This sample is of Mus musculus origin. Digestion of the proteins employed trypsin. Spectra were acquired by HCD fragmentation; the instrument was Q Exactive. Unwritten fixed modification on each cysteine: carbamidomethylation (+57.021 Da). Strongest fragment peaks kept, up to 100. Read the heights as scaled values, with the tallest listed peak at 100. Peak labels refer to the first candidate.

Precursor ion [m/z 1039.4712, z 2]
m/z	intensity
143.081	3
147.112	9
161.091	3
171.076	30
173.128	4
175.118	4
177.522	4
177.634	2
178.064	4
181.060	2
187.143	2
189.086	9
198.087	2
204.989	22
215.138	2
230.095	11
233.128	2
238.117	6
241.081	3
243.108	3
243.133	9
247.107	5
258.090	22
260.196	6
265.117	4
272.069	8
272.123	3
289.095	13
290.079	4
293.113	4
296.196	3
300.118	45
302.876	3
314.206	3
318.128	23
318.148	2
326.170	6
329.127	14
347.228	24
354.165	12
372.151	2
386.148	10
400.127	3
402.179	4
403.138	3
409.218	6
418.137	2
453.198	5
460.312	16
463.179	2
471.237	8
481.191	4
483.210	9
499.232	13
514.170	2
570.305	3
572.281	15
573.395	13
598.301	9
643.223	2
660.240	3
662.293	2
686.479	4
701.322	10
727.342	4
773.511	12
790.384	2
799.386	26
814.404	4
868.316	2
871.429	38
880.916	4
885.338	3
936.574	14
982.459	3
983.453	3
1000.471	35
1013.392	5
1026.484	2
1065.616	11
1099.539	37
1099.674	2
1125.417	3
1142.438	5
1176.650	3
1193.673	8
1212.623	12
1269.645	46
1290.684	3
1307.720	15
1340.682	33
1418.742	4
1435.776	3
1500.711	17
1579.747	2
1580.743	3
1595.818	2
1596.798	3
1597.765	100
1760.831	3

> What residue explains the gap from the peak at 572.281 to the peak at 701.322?
Gap of 129.041 observed, consistent with residue mass 129.043 for glutamate (E).

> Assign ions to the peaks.
175.118 = y1 +R, 409.218 = y3 +SF, 572.281 = y4 +Y, 701.322 = y5 +E, 814.404 = y6 +L, 871.429 = y7 +G, 1000.471 = y8 +E, 1099.539 = y9 +V, 1212.623 = y10 +L, 1269.645 = y11 +G, 1340.682 = y12 +A, 1500.711 = y13 +C, 1597.765 = y14 +P, 799.386 = y14 2+, 1760.831 = y15 +Y, 880.916 = y15 2+, 189.086 = b2 +ST, 318.128 = b3 +E, 481.191 = b4 +Y, 982.459 = y8-H2O, 983.453 = y8-NH3, 598.301 = y10-NH3 2+, 1579.747 = y14-H2O, 1580.743 = y14-NH3, 790.384 = y14-H2O 2+, 171.076 = b2-H2O, 300.118 = b3-H2O, 463.179 = b4-H2O, 161.091 = a2, 453.198 = a4, 215.138 = internal LE-CO, 230.095 = internal PC-CO, 243.133 = internal LE, 258.090 = internal PC, 265.117 = internal EY-CO, 289.095 = internal CAG, 293.113 = internal EY, 329.127 = internal PCA, 386.148 = internal PCAG, 402.179 = internal CAGL, 499.232 = internal PCAGL

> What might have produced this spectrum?
STEYPCAGLVEGLEYSFR
Confidence: good, 90%
Also possible: -

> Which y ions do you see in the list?
y1, y3, y4, y5, y6, y7, y8, y9, y10, y11, y12, y13, y14 and y15.

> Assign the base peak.
The ion y14 gives the peak at m/z 1597.765; it corresponds to the last 14 residues (PCAGLVEGLEYSFR), charge 1+.

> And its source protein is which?
Titin (Ttn, A2ASS6), residues 20937 to 20954.